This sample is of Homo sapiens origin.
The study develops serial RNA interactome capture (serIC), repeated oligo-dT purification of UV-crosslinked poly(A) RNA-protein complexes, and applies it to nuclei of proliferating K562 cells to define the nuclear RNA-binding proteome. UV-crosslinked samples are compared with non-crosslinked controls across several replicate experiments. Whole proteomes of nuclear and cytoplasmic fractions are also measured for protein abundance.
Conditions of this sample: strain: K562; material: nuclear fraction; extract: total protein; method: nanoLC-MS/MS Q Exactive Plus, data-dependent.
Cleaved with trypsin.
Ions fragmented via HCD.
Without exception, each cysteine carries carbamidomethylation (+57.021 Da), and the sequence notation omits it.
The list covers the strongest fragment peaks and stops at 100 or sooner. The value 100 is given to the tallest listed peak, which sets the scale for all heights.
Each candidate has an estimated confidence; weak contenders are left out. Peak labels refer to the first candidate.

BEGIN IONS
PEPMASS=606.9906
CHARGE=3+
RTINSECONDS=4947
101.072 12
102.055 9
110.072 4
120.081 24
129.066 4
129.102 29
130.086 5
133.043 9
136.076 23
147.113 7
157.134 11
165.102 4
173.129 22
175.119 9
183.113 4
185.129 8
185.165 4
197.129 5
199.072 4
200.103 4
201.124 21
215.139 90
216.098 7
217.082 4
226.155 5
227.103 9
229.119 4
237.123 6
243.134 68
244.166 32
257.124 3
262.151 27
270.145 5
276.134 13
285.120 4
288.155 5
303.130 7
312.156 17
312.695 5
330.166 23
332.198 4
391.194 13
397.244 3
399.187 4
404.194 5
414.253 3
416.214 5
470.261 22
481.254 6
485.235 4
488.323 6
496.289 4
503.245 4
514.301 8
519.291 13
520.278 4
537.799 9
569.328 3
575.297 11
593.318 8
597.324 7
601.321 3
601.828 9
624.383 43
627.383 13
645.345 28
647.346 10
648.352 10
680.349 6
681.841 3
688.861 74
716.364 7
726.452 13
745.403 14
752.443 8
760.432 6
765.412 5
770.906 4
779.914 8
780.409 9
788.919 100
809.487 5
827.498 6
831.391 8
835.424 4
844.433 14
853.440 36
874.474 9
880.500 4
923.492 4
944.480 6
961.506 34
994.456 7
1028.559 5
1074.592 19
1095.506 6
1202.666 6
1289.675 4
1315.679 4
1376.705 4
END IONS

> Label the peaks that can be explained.
175.119 y1 +R
262.151 y2 +S
391.194 y3 +E
519.291 y4 +K
647.346 y5 +Q
760.432 y6 +L
874.474 y7 +N
961.506 y8 +S
481.254 y8^2
1074.592 y9 +L
537.799 y9^2
601.828 y10^2 +Q
1289.675 y11 +S
645.345 y11^2
1376.705 y12 +S
688.861 y12^2
745.403 y13^2 +L
788.919 y14^2 +S
853.440 y15^2 +E
243.134 b2 +IE
330.166 b3 +S
944.480 y8-NH3
593.318 y10-NH3^2
680.349 y12-NH3^2
779.914 y14-H2O^2
780.409 y14-NH3^2
844.433 y15-H2O^2
312.156 b3-H2O
215.139 a2
601.321 parent-NH3^3
173.129 internal-SL-CO
183.113 internal-SL-H2O
199.072 internal-ES-H2O
201.124 internal-SL
216.098 internal-SQ
217.082 internal-ES
270.145 internal-SLS-H2O
285.120 internal-SSQ-H2O
288.155 internal-SLS
303.130 internal-SSQ
416.214 internal-LSSQ
101.072 imm(Q)
102.055 imm(E)

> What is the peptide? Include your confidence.
IESLSSQLSNLQKESR
Assignment confidence: 0.99
Next best: nothing close

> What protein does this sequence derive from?
Lamin-B1 (LMNB1, P20700), residues 300 to 315.

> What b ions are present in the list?
b2 and b3.

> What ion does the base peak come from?
m/z 788.919 is due to y14^2, that is, the last 14 residues (SLSSQLSNLQKESR), charge 2+.